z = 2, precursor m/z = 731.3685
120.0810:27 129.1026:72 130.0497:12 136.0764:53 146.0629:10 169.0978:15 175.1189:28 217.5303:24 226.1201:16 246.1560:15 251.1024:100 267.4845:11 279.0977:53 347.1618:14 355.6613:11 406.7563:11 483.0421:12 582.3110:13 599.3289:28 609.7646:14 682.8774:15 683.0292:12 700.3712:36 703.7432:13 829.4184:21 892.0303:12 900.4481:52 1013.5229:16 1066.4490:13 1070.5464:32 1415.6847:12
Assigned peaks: 136.08 -> immonium Y | 175.12 -> y1 | 226.12 -> internal PQ | 246.16 -> y2 | 251.10 -> a2 | 279.10 -> b2 | 582.31 -> y5-NH3 | 599.33 -> y5 | 700.37 -> y6 | 829.42 -> y7 | 900.45 -> y8 | 1013.52 -> y9 | 1070.55 -> y10
Sequence: DYLGLAETPQQAR
Reliability: secure, 99%
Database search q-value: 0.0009; Neutral mass: 1460.722 Da; Cleavage: one end was not made by the enzyme; Order taken from the database: D1-Y2, P9-Q11

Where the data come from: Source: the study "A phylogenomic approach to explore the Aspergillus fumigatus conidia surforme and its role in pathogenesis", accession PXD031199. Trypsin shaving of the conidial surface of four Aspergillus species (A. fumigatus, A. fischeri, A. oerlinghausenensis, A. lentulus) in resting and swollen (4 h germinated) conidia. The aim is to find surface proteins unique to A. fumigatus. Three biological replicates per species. Conditions of this sample: material: conidial surface peptides (trypsin shaving); medium: potato dextrose agar. Protease for the digest: trypsin. Mass spectrometer used: Q Exactive HF.